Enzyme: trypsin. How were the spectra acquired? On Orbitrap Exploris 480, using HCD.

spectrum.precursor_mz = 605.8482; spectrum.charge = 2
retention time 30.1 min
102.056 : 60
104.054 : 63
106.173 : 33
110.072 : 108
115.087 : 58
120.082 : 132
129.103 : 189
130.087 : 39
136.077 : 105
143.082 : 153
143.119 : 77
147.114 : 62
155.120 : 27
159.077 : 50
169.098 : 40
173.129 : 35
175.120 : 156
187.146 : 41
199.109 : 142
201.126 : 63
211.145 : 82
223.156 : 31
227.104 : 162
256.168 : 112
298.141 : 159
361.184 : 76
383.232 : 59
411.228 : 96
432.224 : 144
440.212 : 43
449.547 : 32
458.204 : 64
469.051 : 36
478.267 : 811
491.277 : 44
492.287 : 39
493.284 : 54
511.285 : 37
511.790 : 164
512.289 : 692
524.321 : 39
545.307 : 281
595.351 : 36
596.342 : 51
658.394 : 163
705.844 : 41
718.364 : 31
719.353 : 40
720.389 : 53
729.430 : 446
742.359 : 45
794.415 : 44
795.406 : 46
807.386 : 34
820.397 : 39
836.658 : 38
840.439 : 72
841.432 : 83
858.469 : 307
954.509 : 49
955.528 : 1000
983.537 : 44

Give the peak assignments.
175.12	y1
361.18	y3
432.22	y4
545.31	y5
658.39	y6
729.43	y7
858.47	y8
955.53	y9
478.27	y9(2+)
143.08	b2
256.17	b3
115.09	a2
199.11	internal PE-CO
211.15	internal LP
227.10	internal PE
298.14	internal PEA
411.23	internal ALPE
595.35	internal PEAILA
102.06	imm E

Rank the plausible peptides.
AALPEAILAGER
Probability correct: 99%

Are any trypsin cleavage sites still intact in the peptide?
No.

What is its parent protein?
Probable 2-phosphosulfolactate phosphatase (C3Y92_01040, A0A4P6HG31, Solidesulfovibrio carbinolicus), residues 56 to 67.

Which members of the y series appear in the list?
y1, y3, y4, y5, y6, y7, y8 and y9.

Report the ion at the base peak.
The peak at m/z 955.528 belongs to y9, i.e. the last 9 residues (PEAILAGER), charge 1+.